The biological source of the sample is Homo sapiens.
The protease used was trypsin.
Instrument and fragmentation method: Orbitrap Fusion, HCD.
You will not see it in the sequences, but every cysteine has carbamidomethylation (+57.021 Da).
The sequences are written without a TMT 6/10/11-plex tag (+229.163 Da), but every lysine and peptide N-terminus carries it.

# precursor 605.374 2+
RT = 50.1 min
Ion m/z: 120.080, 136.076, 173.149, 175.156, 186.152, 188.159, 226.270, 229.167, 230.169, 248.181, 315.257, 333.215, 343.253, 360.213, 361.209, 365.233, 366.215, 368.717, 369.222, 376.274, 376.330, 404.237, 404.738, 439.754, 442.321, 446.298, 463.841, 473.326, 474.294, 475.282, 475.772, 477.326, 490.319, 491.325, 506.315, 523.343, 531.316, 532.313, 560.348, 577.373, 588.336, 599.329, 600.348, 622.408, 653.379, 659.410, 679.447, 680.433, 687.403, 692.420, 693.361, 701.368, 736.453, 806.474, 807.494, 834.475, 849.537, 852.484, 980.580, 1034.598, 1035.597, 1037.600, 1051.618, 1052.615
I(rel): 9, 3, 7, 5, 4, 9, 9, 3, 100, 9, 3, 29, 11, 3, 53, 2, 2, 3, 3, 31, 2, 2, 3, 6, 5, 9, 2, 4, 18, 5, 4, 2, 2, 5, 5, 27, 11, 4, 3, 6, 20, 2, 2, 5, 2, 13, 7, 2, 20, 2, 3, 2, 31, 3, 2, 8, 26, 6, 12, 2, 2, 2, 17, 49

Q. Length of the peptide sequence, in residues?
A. A total of 7 residues.

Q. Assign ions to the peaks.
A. 376.274: y(1) | 523.343: y(2) | 622.408: y(3) | 736.453: y(5) | 849.537: y(6) | 361.209: b(1) | 474.294: b(2) | 531.316: b(3) | 588.336: b(4) | 687.403: b(5) | 834.475: b(6) | 506.315: y(2)-NH3 | 360.213: y(5)-NH3^2 | 333.215: a(1) | 446.298: a(2) | 659.410: a(5) | 806.474: a(6) | 120.080: Imm-F | 230.169: tag ion

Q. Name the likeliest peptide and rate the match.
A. MLGGVFK
P(correct): 99%